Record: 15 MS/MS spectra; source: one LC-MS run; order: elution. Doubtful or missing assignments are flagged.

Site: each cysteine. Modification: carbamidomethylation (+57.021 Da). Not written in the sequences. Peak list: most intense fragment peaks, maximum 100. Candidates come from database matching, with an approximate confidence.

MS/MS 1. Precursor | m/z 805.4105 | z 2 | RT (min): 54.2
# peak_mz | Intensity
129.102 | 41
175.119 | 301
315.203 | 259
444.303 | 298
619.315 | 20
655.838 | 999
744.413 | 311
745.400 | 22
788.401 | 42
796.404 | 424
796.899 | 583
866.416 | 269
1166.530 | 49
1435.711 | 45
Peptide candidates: {"LADWHKDNADIRR": "90%"}
Explained peaks:
y10 2+ 655.838
prec-NH3 2+ 796.899
prec-H2O 2+ 796.404
y6 744.413
y1 175.119
y3 444.303
b7 866.416
b10 1166.530
b12 1435.711

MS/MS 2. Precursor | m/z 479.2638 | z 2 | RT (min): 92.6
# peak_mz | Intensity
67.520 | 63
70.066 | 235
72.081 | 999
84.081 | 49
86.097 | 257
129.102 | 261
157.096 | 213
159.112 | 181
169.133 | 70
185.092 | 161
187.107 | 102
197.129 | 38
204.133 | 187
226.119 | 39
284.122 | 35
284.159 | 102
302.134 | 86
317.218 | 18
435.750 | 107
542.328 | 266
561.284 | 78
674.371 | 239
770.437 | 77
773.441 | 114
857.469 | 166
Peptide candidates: {"SPVIELDGK": "99%"}
Explained peaks:
imm. V 72.081
y1-H2O 129.102
imm. L/I 86.097
y6 674.371
imm. P 70.066
a2 157.096
y2 204.133
b2 185.092
y7 773.441
y8 2+ 435.750
b3 284.159
y2-NH3 187.107
y3-NH3 302.134
y5 561.284
internal PV-CO 169.133
imm. K-NH3 84.081
internal PV 197.129

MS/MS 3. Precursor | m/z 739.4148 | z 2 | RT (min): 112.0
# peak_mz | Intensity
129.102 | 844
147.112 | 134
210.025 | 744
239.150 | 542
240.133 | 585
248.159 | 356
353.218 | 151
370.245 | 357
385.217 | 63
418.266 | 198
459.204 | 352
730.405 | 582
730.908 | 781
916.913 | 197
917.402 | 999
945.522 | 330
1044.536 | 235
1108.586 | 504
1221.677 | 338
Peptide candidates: {"QKIYGEELVAVTK": "99%"}
Explained peaks:
y1-H2O 129.102
prec-NH3 2+ 730.908
b2-NH3 240.133
prec-H2O 2+ 730.405
b2-H2O 239.150
y10 1108.586
b3 370.245
y2 248.159
y11 1221.677
y9 945.522
y4 418.266
b3-NH3 353.218
y1 147.112

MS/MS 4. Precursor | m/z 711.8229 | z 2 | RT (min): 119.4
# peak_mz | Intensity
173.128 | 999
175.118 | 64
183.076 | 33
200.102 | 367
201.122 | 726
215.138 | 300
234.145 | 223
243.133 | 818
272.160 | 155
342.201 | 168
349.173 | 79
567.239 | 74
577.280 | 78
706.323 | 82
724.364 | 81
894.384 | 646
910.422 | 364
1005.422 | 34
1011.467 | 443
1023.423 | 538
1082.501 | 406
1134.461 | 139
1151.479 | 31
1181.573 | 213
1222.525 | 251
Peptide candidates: {"SLAQEGMEDLDSK": "99%"}
Explained peaks:
a2 173.128
b2 201.122
y8 894.384
y9 1023.423
internal AQ 200.102
y11 1222.525
y2 234.145
b3 272.160
y10-NH3 1134.461
y6 706.323
y3 349.173
y5 577.280
y10-H2O 2+ 567.239
y9-H2O 1005.422
y10 1151.479
Probable second peptide in the scan: LEVATGESVTFDR/2 at m/z 712.36, with y1 175.118, b2 243.133, b3 342.201, y6 724.364, y8 910.422, y9 1011.467, y10 1082.501, y11 1181.573

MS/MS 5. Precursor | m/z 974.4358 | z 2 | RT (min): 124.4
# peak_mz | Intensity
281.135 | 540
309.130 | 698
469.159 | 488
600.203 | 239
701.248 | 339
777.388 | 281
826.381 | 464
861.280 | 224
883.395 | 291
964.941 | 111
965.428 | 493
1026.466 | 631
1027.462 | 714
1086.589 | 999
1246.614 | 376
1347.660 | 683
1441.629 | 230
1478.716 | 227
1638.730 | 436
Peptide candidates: {"GGGHCMTCPIVRDPINY at M+1": "90%"}
Explained peaks:
y9 1086.589
b4 309.130
y11 1347.660
a4 281.135
prec-NH3 2+ 965.428
b5 469.159
b15 2+ 826.381
y13 1638.730
y10 1246.614
b7 701.248
b16 2+ 883.395
y6 777.388
b6 600.203
b13 1441.629
y12 1478.716
b8 861.280
prec-H2O 2+ 964.941

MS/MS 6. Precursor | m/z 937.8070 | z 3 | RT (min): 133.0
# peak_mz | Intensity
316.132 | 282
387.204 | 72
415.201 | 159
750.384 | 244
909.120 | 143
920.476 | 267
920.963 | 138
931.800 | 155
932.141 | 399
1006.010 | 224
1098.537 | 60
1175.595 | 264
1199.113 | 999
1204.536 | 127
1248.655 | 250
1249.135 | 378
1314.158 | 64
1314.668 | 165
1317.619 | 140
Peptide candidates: {"SPMVGTFYRKPSPTSPNFAEVGQSVK": "60%"}
Explained peaks:
y22 2+ 1199.113
prec-NH3 3+ 932.141
b3 316.132
y11 1175.595
y23 2+ 1248.655
y24 2+ iso1 1314.668
b4 415.201
prec-H2O 3+ 931.800
a4 387.204
y24 2+ 1314.158

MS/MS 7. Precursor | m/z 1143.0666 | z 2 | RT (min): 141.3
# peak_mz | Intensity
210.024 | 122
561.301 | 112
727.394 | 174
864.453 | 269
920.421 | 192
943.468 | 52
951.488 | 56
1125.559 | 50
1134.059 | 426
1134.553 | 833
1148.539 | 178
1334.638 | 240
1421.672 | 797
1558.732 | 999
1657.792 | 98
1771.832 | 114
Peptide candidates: {"GTLELNVHSSVEVTEESGELR": "90%"}
Explained peaks:
y14 1558.732
prec-NH3 2+ 1134.553
y13 1421.672
prec-H2O 2+ 1134.059
b8 864.453
y12 1334.638
y8 920.421
y10 1148.539
b7 727.394
y16 1771.832
y5 561.301
y15 1657.792
b9 951.488

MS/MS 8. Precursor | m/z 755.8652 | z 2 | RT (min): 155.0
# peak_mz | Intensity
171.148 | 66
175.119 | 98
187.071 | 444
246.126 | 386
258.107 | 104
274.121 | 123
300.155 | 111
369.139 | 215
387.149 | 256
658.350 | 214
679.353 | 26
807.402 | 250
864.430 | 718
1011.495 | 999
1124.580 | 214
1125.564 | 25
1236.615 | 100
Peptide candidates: {"EAGEIFGGGVNAFSR": "90%"}
Explained peaks:
y10 1011.495
y9 864.430
internal GE 187.071
b4 387.149
y8 807.402
b4-H2O 369.139
y11 1124.580
internal GEI 300.155
b3 258.107
y1 175.119

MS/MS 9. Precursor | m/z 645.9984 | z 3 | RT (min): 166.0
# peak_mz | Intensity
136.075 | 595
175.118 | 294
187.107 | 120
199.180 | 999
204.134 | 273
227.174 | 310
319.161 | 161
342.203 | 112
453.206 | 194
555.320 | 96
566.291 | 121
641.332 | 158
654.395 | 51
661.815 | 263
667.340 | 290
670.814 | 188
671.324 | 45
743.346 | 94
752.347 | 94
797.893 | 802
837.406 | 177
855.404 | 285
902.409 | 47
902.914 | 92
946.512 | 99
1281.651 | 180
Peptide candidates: {"LLDPSEPTHSALAWVDGK": "90%"}
Explained peaks:
a2 199.180
y15 2+ 797.893
b2 227.174
y16 2+ 855.404
y2 204.134
y12 1281.651
y3 319.161
y12 2+ 641.332
y2-NH3 187.107
b3 342.203

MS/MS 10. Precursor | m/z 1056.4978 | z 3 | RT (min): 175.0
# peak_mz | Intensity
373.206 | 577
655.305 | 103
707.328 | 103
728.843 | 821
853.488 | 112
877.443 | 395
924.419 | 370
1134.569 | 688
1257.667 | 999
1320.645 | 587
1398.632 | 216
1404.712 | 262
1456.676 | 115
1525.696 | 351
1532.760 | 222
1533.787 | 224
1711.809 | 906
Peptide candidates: {"AVGDASDKDNKHAFPYMWGSIGIGYNPEK": "90%"}
Explained peaks:
y15 1711.809
b14 2+ 728.843
y11 1134.569
y12 1320.645
y3 373.206
y8 877.443
b17 2+ 924.419
b14 1456.676
b13 2+ 655.305
y6 707.328

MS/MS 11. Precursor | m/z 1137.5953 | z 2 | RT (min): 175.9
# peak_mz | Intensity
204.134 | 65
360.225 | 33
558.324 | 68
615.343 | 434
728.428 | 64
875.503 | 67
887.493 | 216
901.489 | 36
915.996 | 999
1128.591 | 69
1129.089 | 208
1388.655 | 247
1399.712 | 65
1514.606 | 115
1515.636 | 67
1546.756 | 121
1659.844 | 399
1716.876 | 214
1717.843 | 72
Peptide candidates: {"AGLSDPNRPSGSFLFLGPTGVGK": "90%"}
Explained peaks:
y18 2+ 915.996
y7 615.343
b16 1659.844
b17 1716.876
prec-NH3 2+ 1129.089
b15 1546.756
prec-H2O 2+ 1128.591
y6 558.324
y9 875.503
b14 1399.712
y2 204.134
y8 728.428
y4 360.225

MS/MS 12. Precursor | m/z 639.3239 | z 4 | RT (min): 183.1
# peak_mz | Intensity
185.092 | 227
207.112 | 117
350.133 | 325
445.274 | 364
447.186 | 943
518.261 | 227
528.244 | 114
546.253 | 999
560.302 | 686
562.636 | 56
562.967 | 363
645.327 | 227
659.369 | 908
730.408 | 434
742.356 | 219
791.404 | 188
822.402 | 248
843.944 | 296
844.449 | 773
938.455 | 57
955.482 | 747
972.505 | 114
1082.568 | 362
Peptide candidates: {"PSFDVVSELDKHEVQNAVDNAIK": "99%"}
Explained peaks:
b5 546.253
b4 447.186
y6 659.369
y8 844.449
y17 2+ 955.482
y5 560.302
y7 730.408
y4 445.274
internal SFD 350.133
b6 645.327
a5 518.261
b2 185.092
b13 2+ 742.356
b5-H2O 528.244
y9 972.505

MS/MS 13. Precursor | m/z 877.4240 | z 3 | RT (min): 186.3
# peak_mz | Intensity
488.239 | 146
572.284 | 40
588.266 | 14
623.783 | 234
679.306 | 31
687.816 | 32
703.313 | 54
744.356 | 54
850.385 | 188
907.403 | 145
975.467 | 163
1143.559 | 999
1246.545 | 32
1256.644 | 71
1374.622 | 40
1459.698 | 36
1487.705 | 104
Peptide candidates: {"CSRGELFGPGNAQLPAPNMLMVDR": "90%"}
Explained peaks:
y10 1143.559
b12 2+ 623.783
b7 850.385
y8 975.467
y8 2+ 488.239
b8 907.403
b14 1487.705
y11 1256.644
b14 2+ 744.356
b6 703.313
b13 1374.622
y10 2+ 572.284
a14 1459.698
b13 2+ 687.816
b12 1246.545
b13-NH3 2+ 679.306
b11 2+ 588.266

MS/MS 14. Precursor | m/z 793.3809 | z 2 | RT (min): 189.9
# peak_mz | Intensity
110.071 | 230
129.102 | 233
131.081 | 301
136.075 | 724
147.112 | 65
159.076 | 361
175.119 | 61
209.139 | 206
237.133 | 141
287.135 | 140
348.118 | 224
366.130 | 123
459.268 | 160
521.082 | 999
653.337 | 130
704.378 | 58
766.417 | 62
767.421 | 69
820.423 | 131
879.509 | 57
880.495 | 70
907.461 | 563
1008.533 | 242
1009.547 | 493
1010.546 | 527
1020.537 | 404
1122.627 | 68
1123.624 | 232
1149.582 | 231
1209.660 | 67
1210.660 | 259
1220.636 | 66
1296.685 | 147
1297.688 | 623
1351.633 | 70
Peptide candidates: {"DSYAELSDFVGQVR": "99%"}
Explained peaks:
imm. Y 136.075
y8 907.461
y9 1020.537
y10 1149.582
b3-H2O 348.118
y4 459.268
y7 820.423
b3 366.130
y11 1220.636
y1 175.119

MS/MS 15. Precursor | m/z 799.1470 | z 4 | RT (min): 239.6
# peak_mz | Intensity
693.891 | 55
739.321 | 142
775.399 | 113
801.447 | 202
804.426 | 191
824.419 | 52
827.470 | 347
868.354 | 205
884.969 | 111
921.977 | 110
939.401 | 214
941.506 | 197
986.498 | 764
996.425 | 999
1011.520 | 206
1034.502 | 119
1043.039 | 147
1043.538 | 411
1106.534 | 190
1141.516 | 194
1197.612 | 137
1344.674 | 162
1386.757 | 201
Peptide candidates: {"RVEQQGIEAWFKLDAAELLGAEADQYDK": "90%"}
Explained peaks:
y9 996.425
b17 2+ 986.498
y8 939.401
b9 1011.520
b11 1344.674
b18 2+ 1043.039
y6 739.321
b10 1197.612
b16 2+ 921.977

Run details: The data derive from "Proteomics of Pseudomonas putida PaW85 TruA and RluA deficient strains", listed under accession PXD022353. Sample from Pseudomonas putida KT2440. Sample details: strain: PaW85 (KT2440 isogenic); material: whole cells; genotype: rluA deletion; medium: M9 glucose + casamino acids; time: mid-log phase. The peptides come from proteins digested with trypsin. Mass spectrometer used: LTQ Orbitrap XL.